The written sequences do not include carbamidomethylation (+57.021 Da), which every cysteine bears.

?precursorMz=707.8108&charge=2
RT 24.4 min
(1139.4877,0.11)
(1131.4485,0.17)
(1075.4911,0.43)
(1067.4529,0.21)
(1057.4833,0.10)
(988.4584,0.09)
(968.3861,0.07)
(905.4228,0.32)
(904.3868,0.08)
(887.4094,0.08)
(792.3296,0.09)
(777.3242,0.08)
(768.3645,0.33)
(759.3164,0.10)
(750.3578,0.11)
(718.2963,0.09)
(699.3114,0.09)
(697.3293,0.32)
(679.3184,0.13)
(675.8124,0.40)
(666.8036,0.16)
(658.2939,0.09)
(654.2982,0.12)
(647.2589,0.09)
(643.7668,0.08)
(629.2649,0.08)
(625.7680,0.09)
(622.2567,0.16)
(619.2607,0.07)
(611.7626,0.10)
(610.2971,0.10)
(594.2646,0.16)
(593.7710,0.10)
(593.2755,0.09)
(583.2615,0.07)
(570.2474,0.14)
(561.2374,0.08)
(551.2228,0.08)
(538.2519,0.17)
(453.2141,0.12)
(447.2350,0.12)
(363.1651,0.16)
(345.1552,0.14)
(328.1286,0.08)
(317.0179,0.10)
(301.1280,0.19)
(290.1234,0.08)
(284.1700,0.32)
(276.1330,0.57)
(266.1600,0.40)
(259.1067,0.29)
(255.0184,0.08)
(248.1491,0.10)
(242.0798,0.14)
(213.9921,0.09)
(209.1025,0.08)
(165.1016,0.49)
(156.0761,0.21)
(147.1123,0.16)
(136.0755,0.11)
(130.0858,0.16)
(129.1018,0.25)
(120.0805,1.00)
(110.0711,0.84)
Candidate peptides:
- FQSM[+15.9949]HASYYHK	confident
Chemical formula: C64H87N17O18S; Intensity explained: 76%; Measured neutral mass: 1413.607 Da; Residues the ladder does not order: F1-Q2
Fragment ions: 147.1123 -> y1 | 284.1700 -> y2 | 447.2350 -> y3 | 610.2971 -> y4 | 697.3293 -> y5 | 768.3645 -> y6 | 905.4228 -> y7 | 453.2141 -> y7^2+ | 1139.4877 -> y9 | 570.2474 -> y9^2+ | 276.1330 -> b2 | 363.1651 -> b3 | 647.2589 -> b5 | 718.2963 -> b6 | 968.3861 -> b8 | 1131.4485 -> b9 | 129.1018 -> y1-H2O | 130.0858 -> y1-NH3 | 266.1600 -> y2-H2O | 593.2755 -> y4-NH3 | 679.3184 -> y5-H2O | 750.3578 -> y6-H2O | 887.4094 -> y7-H2O | 988.4584 -> y8-CH4SO | 1075.4911 -> y9-CH4SO | 538.2519 -> y9-CH4SO^2+ | 561.2374 -> y9-H2O^2+ | 259.1067 -> b2-NH3 | 345.1552 -> b3-H2O | 583.2615 -> b5-CH4SO | 654.2982 -> b6-CH4SO | 904.3868 -> b8-CH4SO | 1067.4529 -> b9-CH4SO | 619.2607 -> a5 | 675.8124 -> p-CH4SO^2+ | 209.1025 -> internal-HA | 301.1280 -> internal-YH | 551.2228 -> internal-SYYH | 110.0711 -> immonium H | 120.0805 -> immonium F | 136.0755 -> immonium Y

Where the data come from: Sample origin: Homo sapiens. The digestion used trypsin. Fragmented using HCD.